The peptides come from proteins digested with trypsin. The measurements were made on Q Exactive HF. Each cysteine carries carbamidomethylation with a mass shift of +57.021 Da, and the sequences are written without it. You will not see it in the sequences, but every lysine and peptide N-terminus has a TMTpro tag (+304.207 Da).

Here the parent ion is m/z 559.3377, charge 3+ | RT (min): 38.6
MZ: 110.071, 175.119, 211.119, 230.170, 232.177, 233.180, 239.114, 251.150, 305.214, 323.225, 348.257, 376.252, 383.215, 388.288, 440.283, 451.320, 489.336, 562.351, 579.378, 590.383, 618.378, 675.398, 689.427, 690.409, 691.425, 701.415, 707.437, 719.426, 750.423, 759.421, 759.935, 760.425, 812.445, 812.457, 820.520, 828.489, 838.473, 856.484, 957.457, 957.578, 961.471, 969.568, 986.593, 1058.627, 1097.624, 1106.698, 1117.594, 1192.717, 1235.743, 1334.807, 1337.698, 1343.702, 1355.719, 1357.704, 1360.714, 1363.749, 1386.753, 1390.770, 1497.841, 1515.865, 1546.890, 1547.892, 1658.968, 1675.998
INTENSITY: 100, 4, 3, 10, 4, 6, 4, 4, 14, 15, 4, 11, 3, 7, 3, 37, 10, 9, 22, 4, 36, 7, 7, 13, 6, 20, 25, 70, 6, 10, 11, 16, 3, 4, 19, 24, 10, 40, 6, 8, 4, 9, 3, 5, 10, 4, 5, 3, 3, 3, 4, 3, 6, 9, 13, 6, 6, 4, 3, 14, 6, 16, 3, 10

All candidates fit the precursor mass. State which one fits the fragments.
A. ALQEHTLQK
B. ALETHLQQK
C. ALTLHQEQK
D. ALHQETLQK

Option: B; peptide: ALETHLQQK. How many b and y ions does each candidate match? 5 for A, 13 for B, 6 for C and 5 for D.

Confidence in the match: near certain
Explained peaks:
imm H 110.071
internal TH-CO 211.119
internal TH 239.114
internal HL 251.150
intact tag 305.214
a1 348.257
b1 376.252
y1 451.320
b2 489.336
y2-NH3 562.351
y2 579.378
a3 590.383
b3 618.378
y3-H2O 689.427
y3-NH3 690.409
a4 691.425
b4-H2O 701.415
y3 707.437
b4 719.426
y4 820.520
a5 828.489
b5-H2O 838.473
b5 856.484
y5 957.578
b6 969.568
y6 1058.627
b7 1097.624
precursor 1675.998